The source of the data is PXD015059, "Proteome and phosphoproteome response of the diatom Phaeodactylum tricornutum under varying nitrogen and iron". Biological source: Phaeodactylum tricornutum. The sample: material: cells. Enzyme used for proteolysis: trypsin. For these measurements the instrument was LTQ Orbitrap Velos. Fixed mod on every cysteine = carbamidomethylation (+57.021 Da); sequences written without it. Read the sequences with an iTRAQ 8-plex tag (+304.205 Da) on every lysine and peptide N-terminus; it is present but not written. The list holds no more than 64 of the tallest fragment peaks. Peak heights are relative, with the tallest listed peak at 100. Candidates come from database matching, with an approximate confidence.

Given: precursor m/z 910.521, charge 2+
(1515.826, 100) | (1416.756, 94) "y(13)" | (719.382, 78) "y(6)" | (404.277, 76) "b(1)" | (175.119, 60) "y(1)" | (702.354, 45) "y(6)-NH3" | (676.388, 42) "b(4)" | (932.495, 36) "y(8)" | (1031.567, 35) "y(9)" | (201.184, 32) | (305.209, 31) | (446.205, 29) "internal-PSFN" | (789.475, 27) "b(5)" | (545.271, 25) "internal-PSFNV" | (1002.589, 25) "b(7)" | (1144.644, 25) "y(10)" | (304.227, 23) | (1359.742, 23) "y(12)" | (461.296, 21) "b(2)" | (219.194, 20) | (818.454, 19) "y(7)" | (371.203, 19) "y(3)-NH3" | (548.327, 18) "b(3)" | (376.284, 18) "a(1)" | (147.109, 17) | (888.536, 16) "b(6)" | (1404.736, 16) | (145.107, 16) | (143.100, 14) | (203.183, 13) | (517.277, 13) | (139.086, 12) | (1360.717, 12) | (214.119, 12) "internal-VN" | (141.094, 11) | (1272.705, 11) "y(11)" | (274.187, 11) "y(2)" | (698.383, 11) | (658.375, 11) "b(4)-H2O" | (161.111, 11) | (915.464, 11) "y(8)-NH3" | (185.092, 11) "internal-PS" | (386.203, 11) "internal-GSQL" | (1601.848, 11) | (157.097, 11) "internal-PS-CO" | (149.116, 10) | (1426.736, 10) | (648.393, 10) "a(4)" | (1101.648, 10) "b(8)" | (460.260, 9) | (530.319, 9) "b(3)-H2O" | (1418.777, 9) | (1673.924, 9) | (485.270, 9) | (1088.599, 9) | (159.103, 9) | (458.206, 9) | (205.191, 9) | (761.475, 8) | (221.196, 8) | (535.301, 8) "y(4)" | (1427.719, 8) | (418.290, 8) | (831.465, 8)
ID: VGSQLVNVPSFNVR
Certainty: high
Competing matches: n/a
Formula: C74[13C]7H134N23[15N]O23
Monoisotopic mass: 1819.0259 Da
Share of listed intensity explained: 63%
Cleavages seen: 11 of 13